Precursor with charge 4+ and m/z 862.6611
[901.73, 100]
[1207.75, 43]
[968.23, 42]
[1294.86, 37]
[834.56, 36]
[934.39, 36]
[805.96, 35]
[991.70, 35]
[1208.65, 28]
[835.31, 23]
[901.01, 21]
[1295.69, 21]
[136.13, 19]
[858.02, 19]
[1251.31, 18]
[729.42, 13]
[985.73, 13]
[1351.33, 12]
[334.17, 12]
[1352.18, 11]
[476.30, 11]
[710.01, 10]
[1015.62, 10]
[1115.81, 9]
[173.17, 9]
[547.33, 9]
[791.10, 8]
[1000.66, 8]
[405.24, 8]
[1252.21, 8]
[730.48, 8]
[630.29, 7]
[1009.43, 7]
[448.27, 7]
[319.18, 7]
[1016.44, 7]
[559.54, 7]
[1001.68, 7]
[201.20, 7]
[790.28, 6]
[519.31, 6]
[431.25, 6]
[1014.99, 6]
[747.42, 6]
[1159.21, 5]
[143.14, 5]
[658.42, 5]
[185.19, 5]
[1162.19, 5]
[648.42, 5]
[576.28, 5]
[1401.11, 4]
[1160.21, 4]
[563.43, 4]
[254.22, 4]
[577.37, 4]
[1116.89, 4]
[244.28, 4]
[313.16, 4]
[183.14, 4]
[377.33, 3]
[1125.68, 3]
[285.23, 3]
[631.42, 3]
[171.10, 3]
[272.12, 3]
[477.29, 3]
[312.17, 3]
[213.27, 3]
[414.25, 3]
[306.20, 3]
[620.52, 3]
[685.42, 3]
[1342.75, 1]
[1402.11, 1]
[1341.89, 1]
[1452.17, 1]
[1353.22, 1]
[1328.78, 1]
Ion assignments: y3 +SGR = 319.18; y6 +AAD = 576.28; y14++ = 710.01; y19++ = 1000.66; y21++ +TE = 1115.81; y22++ +S = 1159.21; y23++ +P = 1207.75; y24++ +S = 1251.31; y24+++ = 834.56; y25++ +S = 1294.86; y26++ +I = 1351.33; y27+++ +V = 934.39; y28+++ +T = 968.23; b2 +GL = 171.10; b3 +Y = 334.17; b4 +A = 405.24; b5 +A = 476.30; b6 +A = 547.33; b7 +T = 648.42; b8 +V = 747.42; b20++ = 1015.62; y29-H2O+++ = 985.73; b7-H2O = 630.29; b8-H2O = 729.42; a2 = 143.14; a3 = 306.20; a5 = 448.27; a6 = 519.31; y29+++ or y19-H2O++ = 991.70; immonium Y = 136.13; b5 isotope = 477.29; b7-H2O isotope = 631.42; b8-H2O isotope = 730.48
Rank 1: GLYAAATVISSPSTEELSHDQGDRASLDAADSGR [0.99]
Modified residues: none
Molecular formula: C142H227N43O57
Theoretical neutral mass: 3446.6186 Da
Error: -1.0 ppm
Intensity explained: 52%
Protein: Rap guanine nucleotide exchange factor 2 (Rapgef2, Q8CHG7)
Measured neutral mass: 3446.615 Da

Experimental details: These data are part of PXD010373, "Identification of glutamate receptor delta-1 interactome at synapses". The specimen is from Mus musculus. The sample: strain: Swiss; material: brain synaptic membrane fraction; time: postnatal day 15; extract: immunoprecipitation, on-bead tryptic digest. The peptides result from digestion with trypsin. Which instrument and fragmentation? Orbitrap Fusion Lumos and HCD. Fragment m/z values are accurate only to about 0.5.